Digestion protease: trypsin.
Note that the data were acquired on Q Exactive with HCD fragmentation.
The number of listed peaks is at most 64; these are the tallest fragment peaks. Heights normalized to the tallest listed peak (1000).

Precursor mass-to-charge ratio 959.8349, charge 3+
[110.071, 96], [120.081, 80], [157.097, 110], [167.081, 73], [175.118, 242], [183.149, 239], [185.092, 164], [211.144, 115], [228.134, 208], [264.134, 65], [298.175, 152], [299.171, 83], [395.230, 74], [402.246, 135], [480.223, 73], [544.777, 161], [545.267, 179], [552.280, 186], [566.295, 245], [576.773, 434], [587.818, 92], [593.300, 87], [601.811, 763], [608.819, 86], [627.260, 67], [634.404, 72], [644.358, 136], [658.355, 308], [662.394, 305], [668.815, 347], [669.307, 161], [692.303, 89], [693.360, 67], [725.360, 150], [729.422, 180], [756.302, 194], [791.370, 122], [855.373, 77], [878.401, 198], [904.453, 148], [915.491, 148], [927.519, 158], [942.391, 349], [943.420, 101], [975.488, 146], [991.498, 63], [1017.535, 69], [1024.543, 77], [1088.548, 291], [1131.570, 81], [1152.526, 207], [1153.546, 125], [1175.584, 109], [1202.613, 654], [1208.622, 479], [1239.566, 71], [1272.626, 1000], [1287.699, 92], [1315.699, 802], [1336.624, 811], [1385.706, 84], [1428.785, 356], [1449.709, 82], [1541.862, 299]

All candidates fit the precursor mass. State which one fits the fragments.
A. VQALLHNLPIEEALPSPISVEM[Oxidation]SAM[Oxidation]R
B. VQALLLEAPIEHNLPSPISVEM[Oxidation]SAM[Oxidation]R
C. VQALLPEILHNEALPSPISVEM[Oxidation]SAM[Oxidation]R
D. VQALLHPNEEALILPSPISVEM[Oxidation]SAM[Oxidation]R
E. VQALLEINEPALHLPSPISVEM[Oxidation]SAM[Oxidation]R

Answer: D (VQALLHPNEEALILPSPISVEM[Oxidation]SAM[Oxidation]R).

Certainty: 0.99
Annotated peaks:
mz,ion
110.071,Imm-H
157.097,int. PS-CO
167.081,int. PS-H2O
175.118,y1
183.149,int. LP-CO
185.092,int. PS
211.144,int. LP
228.134,b2
298.175,int. LPS
299.171,b3
395.230,b4-NH3
480.223,y4
544.777,y10-CH4SO^2
566.295,b10^2
576.773,y10^2
593.300,b11-NH3^2
601.811,b11^2
627.260,y5
634.404,a6
658.355,b12^2
662.394,b6
668.815,y12^2
692.303,y6-CH4SO
693.360,y13-CH4SO^2
725.360,y13^2
756.302,y6
791.370,y7-CH4SO
855.373,y7
878.401,y8-CH4SO
942.391,y8
1131.570,b10
1152.526,y10
1202.613,b11
1239.566,y11
1272.626,y12-CH4SO
1287.699,a12
1315.699,b12
1336.624,y12
1385.706,y13-CH4SO
1428.785,b13
1449.709,y13
1541.862,b14